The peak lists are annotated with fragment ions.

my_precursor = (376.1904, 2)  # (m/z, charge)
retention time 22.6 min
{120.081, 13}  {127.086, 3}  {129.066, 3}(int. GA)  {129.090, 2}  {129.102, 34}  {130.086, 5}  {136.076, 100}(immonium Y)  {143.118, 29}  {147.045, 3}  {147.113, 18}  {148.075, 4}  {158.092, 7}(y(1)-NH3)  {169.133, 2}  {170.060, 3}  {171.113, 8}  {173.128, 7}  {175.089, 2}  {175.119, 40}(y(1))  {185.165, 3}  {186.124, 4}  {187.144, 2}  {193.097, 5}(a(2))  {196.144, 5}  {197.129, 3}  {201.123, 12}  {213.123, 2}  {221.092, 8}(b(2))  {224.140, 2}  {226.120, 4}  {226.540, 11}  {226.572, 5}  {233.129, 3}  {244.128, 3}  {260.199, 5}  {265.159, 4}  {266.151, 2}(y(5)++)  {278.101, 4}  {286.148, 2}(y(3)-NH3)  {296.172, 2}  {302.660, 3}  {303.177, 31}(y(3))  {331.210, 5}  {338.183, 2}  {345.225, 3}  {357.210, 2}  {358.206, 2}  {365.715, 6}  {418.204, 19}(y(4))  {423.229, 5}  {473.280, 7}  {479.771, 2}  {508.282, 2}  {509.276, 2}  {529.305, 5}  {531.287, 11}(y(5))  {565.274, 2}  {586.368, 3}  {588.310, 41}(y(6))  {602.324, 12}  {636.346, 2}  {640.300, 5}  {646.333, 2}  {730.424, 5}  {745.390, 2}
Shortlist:
1) YGIDGAR (prob. 95%)
Modifications: none
Monoisotopic mass: 750.3661 Da
Explained intensity: 49%
Bond coverage: 5 of 6
Species: Fervidobacterium pennivorans
Stretches of unproven order: G5-A6
Further peaks fit a co-eluting peptide: AVLDKEQGLR/3 at m/z 376.88, with 171.113: b(2); 345.225: y(3); 473.280: y(4); 602.324: y(5); 730.424: y(6)

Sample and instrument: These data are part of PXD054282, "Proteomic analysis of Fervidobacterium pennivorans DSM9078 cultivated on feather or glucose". The sample derives from Fervidobacterium pennivorans DSM 9078. The sample: strain: DSM 9078; genome: CP003260. The proteins underwent trypsin digestion. Acquisition was done on Orbitrap Exploris 480.